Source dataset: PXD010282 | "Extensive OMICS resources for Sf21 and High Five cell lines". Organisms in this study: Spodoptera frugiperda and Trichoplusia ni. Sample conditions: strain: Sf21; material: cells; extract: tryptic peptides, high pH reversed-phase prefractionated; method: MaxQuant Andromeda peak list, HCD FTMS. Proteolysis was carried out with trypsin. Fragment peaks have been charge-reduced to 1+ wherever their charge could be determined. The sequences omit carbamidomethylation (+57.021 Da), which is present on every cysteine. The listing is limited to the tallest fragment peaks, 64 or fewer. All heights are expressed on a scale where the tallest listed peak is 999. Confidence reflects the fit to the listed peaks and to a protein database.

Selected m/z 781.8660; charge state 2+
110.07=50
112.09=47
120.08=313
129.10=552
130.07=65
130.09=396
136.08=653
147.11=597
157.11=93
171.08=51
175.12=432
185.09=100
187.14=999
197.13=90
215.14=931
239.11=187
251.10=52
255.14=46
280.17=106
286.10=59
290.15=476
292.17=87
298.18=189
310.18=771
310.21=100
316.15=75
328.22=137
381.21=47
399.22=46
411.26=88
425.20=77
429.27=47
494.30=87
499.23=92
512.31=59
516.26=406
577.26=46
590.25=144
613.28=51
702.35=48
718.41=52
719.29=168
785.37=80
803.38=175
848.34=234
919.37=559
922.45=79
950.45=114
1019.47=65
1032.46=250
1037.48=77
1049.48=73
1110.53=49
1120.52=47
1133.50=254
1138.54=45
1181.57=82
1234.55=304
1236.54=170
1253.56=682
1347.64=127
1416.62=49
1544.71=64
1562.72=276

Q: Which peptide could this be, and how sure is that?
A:
- RPFDWTFSTDYK (confidence 99%)

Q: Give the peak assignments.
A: 112.09 immonium R-NH3; 120.08 immonium F; 129.10 y1-H2O; 130.09 y1-NH3; 136.08 immonium Y; 147.11 y1; 292.17 y2-H2O; 310.18 y2; 425.20 y3; 499.23 b4-NH3; 516.26 b4; 613.28 y5; 785.37 b6-H2O; 803.38 b6; 922.45 a7; 950.45 b7; 1019.47 b8-H2O; 1037.48 b8; 1110.53 a9; 1120.52 b9-H2O; 1138.54 b9; 1236.54 b10-NH3; 1253.56 b10; 1416.62 b11; 1562.72 precursor

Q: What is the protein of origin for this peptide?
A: TIP41-like protein (LOC118263633, A0A9R0CWK3, Spodoptera frugiperda), residues 130 to 141; the same sequence is also encoded elsewhere (other genes: 1).

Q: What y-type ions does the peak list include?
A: y1, y2, y3 and y5.

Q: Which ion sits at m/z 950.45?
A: Assignment for m/z 950.45: b7, i.e. the first 7 residues (RPFDWTF), charge 1+.

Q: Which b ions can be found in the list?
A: b4, b6, b7, b8, b9, b10 and b11.